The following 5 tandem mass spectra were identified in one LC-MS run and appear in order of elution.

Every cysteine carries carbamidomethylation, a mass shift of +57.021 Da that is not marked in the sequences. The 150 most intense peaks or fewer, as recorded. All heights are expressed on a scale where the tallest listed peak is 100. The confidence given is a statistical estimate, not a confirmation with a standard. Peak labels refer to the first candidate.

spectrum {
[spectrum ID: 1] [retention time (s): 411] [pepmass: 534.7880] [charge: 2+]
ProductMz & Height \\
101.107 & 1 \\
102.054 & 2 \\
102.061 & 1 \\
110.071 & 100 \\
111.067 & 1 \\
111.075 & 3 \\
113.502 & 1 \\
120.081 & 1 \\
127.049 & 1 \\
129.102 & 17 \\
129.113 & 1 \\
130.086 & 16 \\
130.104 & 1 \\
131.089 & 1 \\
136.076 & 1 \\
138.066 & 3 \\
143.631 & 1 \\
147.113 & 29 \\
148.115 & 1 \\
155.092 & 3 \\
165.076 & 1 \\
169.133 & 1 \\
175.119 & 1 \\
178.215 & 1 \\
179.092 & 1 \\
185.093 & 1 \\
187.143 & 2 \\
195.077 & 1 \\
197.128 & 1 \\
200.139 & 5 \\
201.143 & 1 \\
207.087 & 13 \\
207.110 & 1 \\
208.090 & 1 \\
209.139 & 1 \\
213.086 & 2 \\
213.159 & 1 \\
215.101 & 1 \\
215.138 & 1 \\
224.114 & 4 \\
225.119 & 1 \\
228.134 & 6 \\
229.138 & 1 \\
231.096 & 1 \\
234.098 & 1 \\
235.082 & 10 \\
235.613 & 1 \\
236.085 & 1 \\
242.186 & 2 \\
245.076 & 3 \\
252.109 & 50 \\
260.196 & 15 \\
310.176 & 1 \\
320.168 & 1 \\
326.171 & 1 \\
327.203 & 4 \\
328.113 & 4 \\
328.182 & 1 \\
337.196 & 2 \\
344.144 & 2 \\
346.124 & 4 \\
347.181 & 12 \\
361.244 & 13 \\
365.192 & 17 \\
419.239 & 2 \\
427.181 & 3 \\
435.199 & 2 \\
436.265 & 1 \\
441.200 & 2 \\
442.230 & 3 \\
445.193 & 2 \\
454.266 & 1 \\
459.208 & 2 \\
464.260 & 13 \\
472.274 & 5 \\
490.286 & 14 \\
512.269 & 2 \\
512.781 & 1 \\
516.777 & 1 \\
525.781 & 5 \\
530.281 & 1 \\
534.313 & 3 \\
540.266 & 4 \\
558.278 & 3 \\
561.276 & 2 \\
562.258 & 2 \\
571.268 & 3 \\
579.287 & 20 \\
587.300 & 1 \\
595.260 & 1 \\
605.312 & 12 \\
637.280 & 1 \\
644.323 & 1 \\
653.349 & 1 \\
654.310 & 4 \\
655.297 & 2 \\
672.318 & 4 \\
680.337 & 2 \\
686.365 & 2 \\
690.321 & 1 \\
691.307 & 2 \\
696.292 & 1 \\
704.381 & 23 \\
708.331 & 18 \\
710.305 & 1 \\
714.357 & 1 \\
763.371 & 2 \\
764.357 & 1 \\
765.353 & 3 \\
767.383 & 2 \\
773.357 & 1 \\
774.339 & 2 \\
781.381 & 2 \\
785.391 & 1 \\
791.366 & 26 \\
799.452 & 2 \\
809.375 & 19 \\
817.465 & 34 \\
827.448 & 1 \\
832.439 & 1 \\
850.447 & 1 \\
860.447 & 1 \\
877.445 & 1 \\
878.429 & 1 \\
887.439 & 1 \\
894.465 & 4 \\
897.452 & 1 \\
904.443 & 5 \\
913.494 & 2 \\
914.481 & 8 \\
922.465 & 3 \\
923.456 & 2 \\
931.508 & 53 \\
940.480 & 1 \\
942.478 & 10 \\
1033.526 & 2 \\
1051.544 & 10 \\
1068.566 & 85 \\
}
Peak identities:
y1 +K: 147.113
y2 +L: 260.196
y3 +T: 361.244
y4 +E: 490.286
y5 +D: 605.312
y6 +V: 704.381
y7 +I: 817.465
y8 +N: 931.508
b2 +HN: 252.109
b3 +I: 365.192
b4 +V: 464.260
b5 +D: 579.287
b6 +E: 708.331
b7 +T: 809.375
b8 +L: 922.465
y1-H2O: 129.102
y1-NH3: 130.086
y2-H2O: 242.186
y4-H2O: 472.274
y5-H2O: 587.300
y6-H2O: 686.365
y7-H2O: 799.452
y8-H2O: 913.494
y8-NH3: 914.481
b2-H2O: 234.098
b2-NH3: 235.082
b3-H2O: 347.181
b5-H2O: 561.276
b5-NH3: 562.258
b6-H2O: 690.321
b6-NH3: 691.307
b7-H2O: 791.366
b8-H2O: 904.443
a2: 224.114
a3: 337.196
a4: 436.265
a6: 680.337
a7: 781.381
a8: 894.465
precursor-H2O^2+: 525.781
precursor: 1068.566
internal TL-CO: 187.143
internal TL-H2O: 197.128
internal NI-CO: 200.139
internal ET-H2O: 213.086
internal IV: 213.159
internal VD: 215.101
internal TL: 215.138
internal NI: 228.134
internal ET: 231.096
internal DE: 245.076
internal NIV: 327.203
internal DET-H2O: 328.113
internal VDE: 344.144
internal DET: 346.124
internal NIVD: 442.230
internal VDET: 445.193
internal DETL: 459.208
imm K: 101.107
imm E: 102.054
imm H: 110.071
imm H 13C: 111.075
y1-H2O 13C: 130.104
y1-NH3 13C: 131.089
y1 13C: 148.115
internal NI-CO 13C: 201.143
a2 13C: 225.119
internal NI 13C: 229.138
b2-NH3 13C: 236.085
Best candidate: HNIVDETLK
ID confidence: 0.99
Calculated mass: 1067.5611 Da | Matched intensity: 86%

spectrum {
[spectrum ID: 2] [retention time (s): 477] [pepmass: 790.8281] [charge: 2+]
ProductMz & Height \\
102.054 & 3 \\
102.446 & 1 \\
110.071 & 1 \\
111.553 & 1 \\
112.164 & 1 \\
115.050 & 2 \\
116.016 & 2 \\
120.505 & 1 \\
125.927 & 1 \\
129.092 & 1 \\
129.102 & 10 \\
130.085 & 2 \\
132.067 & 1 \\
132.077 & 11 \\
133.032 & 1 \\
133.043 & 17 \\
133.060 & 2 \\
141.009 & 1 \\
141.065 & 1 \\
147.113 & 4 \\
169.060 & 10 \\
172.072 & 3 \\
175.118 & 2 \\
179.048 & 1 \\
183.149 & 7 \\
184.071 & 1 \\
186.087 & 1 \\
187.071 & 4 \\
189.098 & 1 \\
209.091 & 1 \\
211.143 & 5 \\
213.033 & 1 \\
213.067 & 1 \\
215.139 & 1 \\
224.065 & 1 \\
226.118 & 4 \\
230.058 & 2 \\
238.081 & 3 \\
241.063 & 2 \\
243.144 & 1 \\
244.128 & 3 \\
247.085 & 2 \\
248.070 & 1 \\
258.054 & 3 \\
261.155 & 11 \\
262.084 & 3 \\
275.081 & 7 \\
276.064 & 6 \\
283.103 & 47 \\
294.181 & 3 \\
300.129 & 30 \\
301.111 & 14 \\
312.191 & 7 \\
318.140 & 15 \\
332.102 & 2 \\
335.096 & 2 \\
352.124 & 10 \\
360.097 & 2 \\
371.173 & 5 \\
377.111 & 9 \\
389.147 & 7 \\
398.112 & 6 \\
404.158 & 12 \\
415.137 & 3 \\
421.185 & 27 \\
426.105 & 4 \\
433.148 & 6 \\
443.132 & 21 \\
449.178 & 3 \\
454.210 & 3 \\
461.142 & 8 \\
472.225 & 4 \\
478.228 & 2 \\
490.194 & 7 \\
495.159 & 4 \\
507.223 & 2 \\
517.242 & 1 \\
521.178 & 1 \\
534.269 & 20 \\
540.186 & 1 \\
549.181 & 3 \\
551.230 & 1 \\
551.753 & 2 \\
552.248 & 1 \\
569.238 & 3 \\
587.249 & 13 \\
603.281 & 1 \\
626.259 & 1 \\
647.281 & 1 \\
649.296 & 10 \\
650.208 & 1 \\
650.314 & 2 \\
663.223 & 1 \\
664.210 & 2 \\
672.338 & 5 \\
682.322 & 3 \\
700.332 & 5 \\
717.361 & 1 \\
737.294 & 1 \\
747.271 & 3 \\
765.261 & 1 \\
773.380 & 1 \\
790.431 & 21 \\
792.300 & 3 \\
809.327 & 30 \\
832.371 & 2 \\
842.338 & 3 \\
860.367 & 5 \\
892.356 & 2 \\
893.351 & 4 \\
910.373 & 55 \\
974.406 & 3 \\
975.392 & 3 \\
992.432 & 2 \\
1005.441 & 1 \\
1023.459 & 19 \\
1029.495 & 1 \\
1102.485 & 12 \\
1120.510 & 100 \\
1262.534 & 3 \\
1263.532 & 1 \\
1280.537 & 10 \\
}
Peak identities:
y1 +K: 147.113
y2 +N: 261.155
y3 +C: 421.185
y4 +L: 534.269
y5 +D: 649.296
y6 +C: 809.327
y7 +T: 910.373
y8 +L: 1023.459
y9 +P: 1120.510
y10 +C: 1280.537
b2 +EG: 187.071
b3 +N: 301.111
b4 +C: 461.142
y1-H2O: 129.102
y1-NH3: 130.085
y2-H2O: 243.144
y2-NH3: 244.128
y3-NH3: 404.158
y4-NH3: 517.242
y7-H2O: 892.356
y7-NH3: 893.351
y8-H2O: 1005.441
y9-H2O^2+: 551.753
y10-H2O: 1262.534
b2-H2O: 169.060
b3-H2O: 283.103
b4-H2O: 443.132
b5-H2O: 540.186
a1: 102.054
a4: 433.148
internal GN: 172.072
internal PL-CO: 183.149
internal PL: 211.143
internal LT: 215.139
internal NC-CO: 247.085
internal CD-CO: 248.070
internal TC: 262.084
internal NC: 275.081
internal CD: 276.064
internal PLT-H2O: 294.181
internal PLT: 312.191
internal GNC: 332.102
internal CPL: 371.173
internal TCD: 377.111
internal CDL: 389.147
internal LTCD: 490.194
internal CDLC: 549.181
internal PLTCD: 587.249
internal PLTCDL: 700.332
imm C(cam): 133.043
y10-H2O 13C: 1263.532
Best candidate: EGNCPLTCDLCNK
ID confidence: 0.99
Calculated mass: 1579.6429 Da | Matched intensity: 72%

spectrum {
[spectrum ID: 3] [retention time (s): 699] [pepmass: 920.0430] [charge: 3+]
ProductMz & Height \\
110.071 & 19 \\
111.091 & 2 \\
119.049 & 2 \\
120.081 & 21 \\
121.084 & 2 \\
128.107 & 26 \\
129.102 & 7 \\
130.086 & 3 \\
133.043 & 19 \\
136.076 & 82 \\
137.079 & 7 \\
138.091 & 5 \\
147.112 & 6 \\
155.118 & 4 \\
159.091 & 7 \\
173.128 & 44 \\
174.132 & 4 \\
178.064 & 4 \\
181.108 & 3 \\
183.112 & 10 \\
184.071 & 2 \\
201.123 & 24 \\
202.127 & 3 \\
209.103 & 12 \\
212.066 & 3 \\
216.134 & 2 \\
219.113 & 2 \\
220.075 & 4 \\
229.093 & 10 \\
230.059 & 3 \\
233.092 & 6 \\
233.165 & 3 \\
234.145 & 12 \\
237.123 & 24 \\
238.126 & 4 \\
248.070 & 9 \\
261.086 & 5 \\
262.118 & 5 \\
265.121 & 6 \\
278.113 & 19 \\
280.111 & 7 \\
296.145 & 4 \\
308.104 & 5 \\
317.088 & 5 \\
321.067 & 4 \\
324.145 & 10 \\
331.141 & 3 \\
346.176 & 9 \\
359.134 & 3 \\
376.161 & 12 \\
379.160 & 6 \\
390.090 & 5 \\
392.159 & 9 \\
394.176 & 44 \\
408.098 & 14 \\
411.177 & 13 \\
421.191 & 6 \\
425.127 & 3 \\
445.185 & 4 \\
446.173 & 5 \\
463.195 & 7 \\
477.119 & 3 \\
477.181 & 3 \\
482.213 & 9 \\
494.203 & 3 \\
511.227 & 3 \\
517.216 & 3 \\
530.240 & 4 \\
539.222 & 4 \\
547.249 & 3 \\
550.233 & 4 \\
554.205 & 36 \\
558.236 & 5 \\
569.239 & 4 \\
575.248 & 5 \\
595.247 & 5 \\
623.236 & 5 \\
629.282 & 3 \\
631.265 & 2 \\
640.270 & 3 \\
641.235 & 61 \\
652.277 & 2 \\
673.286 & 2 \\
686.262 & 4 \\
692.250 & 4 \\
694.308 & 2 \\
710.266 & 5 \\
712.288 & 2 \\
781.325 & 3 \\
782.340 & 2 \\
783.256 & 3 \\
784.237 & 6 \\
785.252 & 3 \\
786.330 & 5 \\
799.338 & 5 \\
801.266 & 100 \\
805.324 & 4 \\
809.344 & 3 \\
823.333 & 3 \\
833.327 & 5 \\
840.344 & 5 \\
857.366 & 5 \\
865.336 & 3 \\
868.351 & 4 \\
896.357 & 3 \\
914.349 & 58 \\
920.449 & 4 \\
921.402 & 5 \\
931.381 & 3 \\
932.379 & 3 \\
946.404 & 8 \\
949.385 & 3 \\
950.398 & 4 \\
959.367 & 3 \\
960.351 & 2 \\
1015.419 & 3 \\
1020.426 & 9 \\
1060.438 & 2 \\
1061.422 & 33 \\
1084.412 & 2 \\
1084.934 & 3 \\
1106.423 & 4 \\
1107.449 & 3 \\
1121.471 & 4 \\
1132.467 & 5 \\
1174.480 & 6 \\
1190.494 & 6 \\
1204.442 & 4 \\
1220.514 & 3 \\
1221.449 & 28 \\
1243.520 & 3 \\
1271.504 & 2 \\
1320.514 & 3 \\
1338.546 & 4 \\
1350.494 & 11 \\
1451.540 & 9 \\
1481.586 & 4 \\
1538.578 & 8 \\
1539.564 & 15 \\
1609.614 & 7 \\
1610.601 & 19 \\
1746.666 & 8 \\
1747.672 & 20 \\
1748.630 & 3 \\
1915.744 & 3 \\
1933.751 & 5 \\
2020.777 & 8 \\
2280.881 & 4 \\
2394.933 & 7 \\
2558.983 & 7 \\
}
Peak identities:
y1 +K: 147.112
y2 +S: 234.145
y3 +C: 394.176
y4 +C: 554.205
y5 +S: 641.235
y6 +C: 801.266
y7 +L: 914.349
y8 +F: 1061.422
y9 +C: 1221.449
y10 +E: 1350.494
y11 +T: 1451.540
y12 +S: 1538.578
y13 +A: 1609.614
y14 +H: 1746.666
y18: 2280.881
y19 +N: 2394.933
b2 +VT: 201.123
y1-H2O: 129.102
y1-NH3: 130.086
y2-H2O: 216.134
y3-H2O: 376.161
y6-H2O: 783.256
y6-NH3: 784.237
b2-H2O: 183.112
b3-H2O: 346.176
b7-NH3: 809.344
b14-H2O^2+: 840.344
a2: 173.128
internal HA-CO: 181.108
internal HA: 209.103
internal CS-CO: 220.075
internal NN: 229.093
internal CS-H2O: 230.059
internal CS: 248.070
internal NF: 262.118
internal YN: 278.113
internal CF-CO: 280.111
internal CF: 308.104
internal CC: 321.067
internal WH: 324.145
internal TYN: 379.160
internal CSC-H2O: 390.090
internal YNN: 392.159
internal CSC: 408.098
internal SWH: 411.177
internal CFL: 421.191
internal NNFS: 463.195
internal SWHA: 482.213
internal YNNF: 539.222
internal ECFL: 550.233
imm H: 110.071
imm F: 120.081
imm C(cam): 133.043
imm Y: 136.076
imm W: 159.091
imm F 13C: 121.084
imm Y 13C: 137.079
a2 13C: 174.132
b2 13C: 202.127
Best candidate: VTYNNFSWHASTECFLCSCCSK
ID confidence: 0.99
Calculated mass: 2757.1080 Da | Matched intensity: 68%

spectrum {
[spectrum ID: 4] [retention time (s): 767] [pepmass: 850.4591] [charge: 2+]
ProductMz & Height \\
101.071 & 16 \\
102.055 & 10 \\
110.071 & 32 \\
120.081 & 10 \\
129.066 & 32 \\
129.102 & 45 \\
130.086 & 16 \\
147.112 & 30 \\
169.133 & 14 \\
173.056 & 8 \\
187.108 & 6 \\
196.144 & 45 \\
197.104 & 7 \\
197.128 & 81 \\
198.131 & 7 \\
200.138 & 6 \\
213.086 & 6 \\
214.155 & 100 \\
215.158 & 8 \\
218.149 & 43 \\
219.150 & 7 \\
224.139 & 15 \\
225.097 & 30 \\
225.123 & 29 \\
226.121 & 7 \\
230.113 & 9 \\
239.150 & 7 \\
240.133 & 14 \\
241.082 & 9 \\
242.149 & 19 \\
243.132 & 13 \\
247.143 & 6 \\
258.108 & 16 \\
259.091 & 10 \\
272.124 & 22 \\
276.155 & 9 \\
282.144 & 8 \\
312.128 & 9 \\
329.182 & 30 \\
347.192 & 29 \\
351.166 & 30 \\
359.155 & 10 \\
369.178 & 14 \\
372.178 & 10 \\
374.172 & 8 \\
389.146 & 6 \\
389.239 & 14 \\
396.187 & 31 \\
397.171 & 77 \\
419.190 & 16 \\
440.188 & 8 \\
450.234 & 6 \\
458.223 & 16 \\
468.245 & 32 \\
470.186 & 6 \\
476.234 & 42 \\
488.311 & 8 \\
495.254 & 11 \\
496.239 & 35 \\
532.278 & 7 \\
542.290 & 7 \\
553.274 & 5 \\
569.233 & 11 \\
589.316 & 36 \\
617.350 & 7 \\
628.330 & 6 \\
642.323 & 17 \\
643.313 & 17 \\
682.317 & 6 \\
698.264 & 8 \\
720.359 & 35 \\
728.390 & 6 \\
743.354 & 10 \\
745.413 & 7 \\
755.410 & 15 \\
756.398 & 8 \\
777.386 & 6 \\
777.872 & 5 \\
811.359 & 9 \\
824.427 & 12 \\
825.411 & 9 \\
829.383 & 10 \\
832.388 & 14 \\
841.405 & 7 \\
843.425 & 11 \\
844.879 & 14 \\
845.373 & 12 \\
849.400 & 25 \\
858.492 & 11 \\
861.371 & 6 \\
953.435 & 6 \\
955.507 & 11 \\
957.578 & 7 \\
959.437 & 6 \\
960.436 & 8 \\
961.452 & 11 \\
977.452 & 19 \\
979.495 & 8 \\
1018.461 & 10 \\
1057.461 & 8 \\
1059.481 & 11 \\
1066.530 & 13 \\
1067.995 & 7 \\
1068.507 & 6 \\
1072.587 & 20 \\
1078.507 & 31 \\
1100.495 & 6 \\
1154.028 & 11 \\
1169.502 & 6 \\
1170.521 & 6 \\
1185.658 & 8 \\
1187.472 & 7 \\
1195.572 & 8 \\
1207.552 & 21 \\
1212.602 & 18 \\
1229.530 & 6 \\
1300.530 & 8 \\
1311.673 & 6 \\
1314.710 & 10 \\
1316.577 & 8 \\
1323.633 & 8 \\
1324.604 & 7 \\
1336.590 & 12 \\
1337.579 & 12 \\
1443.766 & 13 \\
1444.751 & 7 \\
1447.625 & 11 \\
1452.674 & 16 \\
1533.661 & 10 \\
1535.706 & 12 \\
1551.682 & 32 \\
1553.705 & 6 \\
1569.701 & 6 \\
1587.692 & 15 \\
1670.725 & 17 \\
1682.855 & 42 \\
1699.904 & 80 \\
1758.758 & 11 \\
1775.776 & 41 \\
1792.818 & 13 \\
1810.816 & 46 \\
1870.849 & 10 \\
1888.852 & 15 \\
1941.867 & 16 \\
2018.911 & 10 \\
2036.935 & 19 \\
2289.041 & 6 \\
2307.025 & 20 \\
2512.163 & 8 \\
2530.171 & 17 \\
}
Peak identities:
y1 +K: 147.112
y2 +E: 276.155
y3 +L: 389.239
y4 +V: 488.311
y5 +E: 617.350
y6 +Q: 745.413
y7 +I: 858.492
y9 +DV: 1072.587
y11 +EI: 1314.710
y12 +E: 1443.766
b5: 628.330
b6 +D: 743.354
b8 +VI: 955.507
b9^2+ +Q: 542.290
b10 +E: 1212.602
b11 +V: 1311.673
y1-H2O: 129.102
y1-NH3: 130.086
b2-H2O: 239.150
b2-NH3: 240.133
b3-NH3: 369.178
b9-NH3: 1066.530
b10-NH3: 1195.572
precursor: 1699.904
imm Q: 101.071
imm E: 102.055
Best candidate: KQEEIDVIQEVLEK
ID confidence: 0.90
Calculated mass: 1698.9040 Da | Matched intensity: 17%

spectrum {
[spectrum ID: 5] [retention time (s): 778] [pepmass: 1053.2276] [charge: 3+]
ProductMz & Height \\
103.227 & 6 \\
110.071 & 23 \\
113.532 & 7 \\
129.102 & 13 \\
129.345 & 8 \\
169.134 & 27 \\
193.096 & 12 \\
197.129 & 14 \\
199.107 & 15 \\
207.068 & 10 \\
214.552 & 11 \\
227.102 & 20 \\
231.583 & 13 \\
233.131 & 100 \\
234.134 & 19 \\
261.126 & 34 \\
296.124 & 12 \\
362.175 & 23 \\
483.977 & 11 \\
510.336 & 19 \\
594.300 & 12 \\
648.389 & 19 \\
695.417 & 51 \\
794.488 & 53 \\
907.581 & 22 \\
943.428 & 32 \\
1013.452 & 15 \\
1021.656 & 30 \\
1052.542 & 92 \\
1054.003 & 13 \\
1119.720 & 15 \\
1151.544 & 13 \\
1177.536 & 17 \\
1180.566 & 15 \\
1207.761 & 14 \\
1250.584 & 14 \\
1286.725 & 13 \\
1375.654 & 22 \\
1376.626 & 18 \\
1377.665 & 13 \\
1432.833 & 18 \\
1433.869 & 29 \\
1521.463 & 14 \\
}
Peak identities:
y4: 510.336
y6 +GQ: 695.417
y7 +V: 794.488
y8 +I: 907.581
y10 +VL: 1119.720
y13 +PES: 1432.833
b2 +M(ox)I: 261.126
b3 +T: 362.175
y1-H2O: 129.102
b2-CH4SO: 197.129
a2: 233.131
internal PE-CO: 199.107
internal PE: 227.102
imm H: 110.071
a2 13C: 234.134
Best candidate: M(ox)ITEGGVSINHQQVTNPESVLIVGQHILK
ID confidence: 0.90
Calculated mass: 3156.6601 Da | Matched intensity: 46%

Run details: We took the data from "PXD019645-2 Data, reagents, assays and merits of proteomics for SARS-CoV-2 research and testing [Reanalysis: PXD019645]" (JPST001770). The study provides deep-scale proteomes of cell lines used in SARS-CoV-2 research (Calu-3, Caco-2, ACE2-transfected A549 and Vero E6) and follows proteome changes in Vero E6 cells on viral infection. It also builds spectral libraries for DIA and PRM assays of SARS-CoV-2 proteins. The protease here was trypsin. Mass spectrometer: Orbitrap Fusion Lumos.